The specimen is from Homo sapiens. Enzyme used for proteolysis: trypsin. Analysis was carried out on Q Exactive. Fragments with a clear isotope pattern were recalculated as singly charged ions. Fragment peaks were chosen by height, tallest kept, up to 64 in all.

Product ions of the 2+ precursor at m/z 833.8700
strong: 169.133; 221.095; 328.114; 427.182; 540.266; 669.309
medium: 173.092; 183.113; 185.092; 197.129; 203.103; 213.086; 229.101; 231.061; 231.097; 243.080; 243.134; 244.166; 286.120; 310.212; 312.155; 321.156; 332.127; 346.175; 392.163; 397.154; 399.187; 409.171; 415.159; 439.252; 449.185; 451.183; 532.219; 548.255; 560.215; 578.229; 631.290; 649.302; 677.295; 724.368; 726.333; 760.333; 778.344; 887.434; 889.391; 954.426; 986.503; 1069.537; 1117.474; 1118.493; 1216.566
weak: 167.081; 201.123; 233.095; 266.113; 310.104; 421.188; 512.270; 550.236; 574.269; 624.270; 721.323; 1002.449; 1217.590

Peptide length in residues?
It has 15 residues.

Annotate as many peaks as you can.
221.095 (y2 +MA); 451.183 (y4 +TE); 231.061 (b2 +DD); 328.114 (b3 +P); 427.182 (b4 +V); 540.266 (b5 +I); 669.309 (b6 +E); 726.333 (b7 +G); 954.426 (b9 +PM); 1216.566 (b11 +YV); 332.127 (y3-H2O); 310.104 (b3-H2O); 409.171 (b4-H2O); 399.187 (a4); 512.270 (a5); 169.133 (internal PV-CO); 183.113 (internal VT-H2O); 185.092 (internal DP-CO); 197.129 (internal PV); 201.123 (internal VT); 203.103 (internal TE-CO); 213.086 (internal DP); 229.101 (internal PM); 231.097 (internal TE); 243.134 (internal IE); 286.120 (internal GPM); 310.212 (internal PVI); 312.155 (internal DPV); 392.163 (internal PMY); 439.252 (internal PVIE); 449.185 (internal GPMY); 721.323 (internal PMYVTE)

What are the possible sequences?
DDPVIEGPMYVTEMA
Estimated confidence: high, 99%

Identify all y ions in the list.
y2 and y4.